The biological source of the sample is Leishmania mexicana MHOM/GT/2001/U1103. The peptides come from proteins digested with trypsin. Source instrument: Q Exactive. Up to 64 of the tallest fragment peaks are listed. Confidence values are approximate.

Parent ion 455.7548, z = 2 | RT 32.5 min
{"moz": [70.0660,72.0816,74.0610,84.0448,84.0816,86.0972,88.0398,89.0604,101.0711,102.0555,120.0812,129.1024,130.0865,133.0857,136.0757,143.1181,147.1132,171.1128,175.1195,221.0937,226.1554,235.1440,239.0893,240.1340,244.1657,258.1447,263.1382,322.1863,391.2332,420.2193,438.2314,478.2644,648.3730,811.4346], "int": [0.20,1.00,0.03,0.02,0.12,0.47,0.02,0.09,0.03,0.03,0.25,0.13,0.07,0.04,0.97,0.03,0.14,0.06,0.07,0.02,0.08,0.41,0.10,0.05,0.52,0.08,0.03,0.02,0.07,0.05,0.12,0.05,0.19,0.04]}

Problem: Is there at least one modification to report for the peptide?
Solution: No modification to report.

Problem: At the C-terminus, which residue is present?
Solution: Lysine [K].

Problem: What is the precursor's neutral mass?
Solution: It comes to 909.495 Da, via (m/z − 1.00728) × 2.

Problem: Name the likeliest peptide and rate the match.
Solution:
1. VYGISFPK [99%]

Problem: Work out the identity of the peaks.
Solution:
  70.07 imm. P
  72.08 imm. V
  84.08 imm. K-17
  86.10 imm. L/I
  120.08 imm. F
  129.10 y1-18
  130.09 y1-17
  136.08 imm. Y
  143.12 internal GI-28
  147.11 y1
  171.11 internal GI
  221.09 internal YG
  226.16 y2-18
  235.14 a2
  240.13 internal GIS-18
  244.17 y2
  258.14 internal GIS
  263.14 b2
  391.23 y3
  478.26 y4
  648.37 y6
  811.43 y7